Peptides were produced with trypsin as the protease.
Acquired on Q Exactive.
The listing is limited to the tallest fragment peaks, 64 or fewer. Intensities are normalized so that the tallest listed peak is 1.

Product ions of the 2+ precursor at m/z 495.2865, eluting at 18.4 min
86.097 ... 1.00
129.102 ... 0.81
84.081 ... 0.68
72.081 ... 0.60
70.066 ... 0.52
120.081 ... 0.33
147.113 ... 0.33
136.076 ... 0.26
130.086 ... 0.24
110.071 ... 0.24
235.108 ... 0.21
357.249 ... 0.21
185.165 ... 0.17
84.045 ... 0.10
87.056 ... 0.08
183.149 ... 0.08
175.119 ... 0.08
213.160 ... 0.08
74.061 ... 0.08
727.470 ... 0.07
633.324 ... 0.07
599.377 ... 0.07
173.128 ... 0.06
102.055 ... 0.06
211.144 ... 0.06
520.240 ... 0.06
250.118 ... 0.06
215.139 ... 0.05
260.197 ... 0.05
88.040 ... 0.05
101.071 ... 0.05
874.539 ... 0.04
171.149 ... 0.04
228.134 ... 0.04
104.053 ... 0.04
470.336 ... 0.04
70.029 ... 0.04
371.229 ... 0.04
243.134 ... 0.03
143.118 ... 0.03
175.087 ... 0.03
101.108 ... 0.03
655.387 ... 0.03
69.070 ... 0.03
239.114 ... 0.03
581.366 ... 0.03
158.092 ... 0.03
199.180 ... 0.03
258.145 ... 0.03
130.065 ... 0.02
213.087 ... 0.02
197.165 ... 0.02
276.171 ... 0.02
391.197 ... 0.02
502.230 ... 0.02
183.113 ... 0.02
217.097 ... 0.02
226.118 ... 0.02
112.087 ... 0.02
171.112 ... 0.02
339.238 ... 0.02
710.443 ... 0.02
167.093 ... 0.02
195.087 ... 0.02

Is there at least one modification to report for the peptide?
Modifications to report: none.

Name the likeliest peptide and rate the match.
#1 DFKEIPLK (confidence 99%)

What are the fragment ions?
imm P at 70.066; imm E-H2O at 84.045; imm K-NH3 at 84.081; imm L/I at 86.097; a1 at 88.040; imm K at 101.108; imm E at 102.055; imm F at 120.081; y1-H2O at 129.102; y1-NH3 at 130.086; y1 at 147.113; int. IP-CO at 183.149; int. IP at 211.144; int. EI-CO at 215.139; a2 at 235.108; int. EI at 243.134; int. KE at 258.145; y2 at 260.197; int. FK at 276.171; y3-H2O at 339.238; y3 at 357.249; int. KEI at 371.229; b3 at 391.197; y4 at 470.336; b4-H2O at 502.230; b4 at 520.240; y5-H2O at 581.366; y5 at 599.377; b5 at 633.324; y6-NH3 at 710.443; y6 at 727.470; y7 at 874.539

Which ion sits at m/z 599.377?
Identity of m/z 599.377: y5 - the last 5 residues (EIPLK), charge 1+.

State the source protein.
Pescadillo homolog (PES, Q8IIS5), residues 48 to 55.